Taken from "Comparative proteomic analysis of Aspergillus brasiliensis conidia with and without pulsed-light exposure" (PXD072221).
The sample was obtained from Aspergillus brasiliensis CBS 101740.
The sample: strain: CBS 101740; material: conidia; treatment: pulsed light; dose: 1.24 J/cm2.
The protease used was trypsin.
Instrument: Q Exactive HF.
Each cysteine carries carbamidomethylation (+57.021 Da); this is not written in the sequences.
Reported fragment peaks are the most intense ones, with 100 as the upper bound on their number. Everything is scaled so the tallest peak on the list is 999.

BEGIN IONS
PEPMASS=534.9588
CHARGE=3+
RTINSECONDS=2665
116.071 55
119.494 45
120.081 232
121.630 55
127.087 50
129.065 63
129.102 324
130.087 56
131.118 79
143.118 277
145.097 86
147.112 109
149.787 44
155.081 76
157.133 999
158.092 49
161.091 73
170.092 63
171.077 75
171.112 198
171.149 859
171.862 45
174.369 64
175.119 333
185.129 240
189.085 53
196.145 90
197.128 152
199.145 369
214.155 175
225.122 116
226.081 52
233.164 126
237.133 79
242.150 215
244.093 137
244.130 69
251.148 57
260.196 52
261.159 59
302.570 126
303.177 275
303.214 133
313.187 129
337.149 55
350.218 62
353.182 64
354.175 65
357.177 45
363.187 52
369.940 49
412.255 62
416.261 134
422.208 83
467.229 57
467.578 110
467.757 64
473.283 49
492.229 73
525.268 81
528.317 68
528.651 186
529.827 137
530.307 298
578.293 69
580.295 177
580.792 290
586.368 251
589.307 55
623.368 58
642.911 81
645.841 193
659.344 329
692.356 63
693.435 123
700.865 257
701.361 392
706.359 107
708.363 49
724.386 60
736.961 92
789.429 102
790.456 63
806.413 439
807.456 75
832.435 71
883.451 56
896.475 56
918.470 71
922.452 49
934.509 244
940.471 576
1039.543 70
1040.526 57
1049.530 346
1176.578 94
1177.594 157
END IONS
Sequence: AIQLQDKFENLGAR
Reliability: 99%
Precursor error: +1.3 ppm
Bonds covered: 11 of 13
Protein: Heat shock protein 60 (ASPBRDRAFT_47855, A0A1L9U6L5)
Position in protein: 91-104
Species: Aspergillus brasiliensis
Measured neutral mass: 1601.855 Da
Marked peaks:
120.081: immonium F
129.065: int GA
143.118: int LG-CO
157.133: a2
158.092: y1-NH3
171.112: int LG
175.119: y1
185.129: b2
214.155: int IQ-CO
242.150: int IQ
244.093: int QD
244.130: int DK
303.177: y3
313.187: b3
357.177: int LQD
416.261: y4
467.757: y8²⁺
525.268: y9²⁺
530.307: y5
580.295: y10-H2O²⁺
580.792: y10-NH3²⁺
589.307: y10²⁺
645.841: y11²⁺
659.344: y6
700.865: y12-H2O²⁺
701.361: y12-NH3²⁺
706.359: b13-NH3²⁺
806.413: y7
934.509: y8
1049.530: y9
1177.594: y10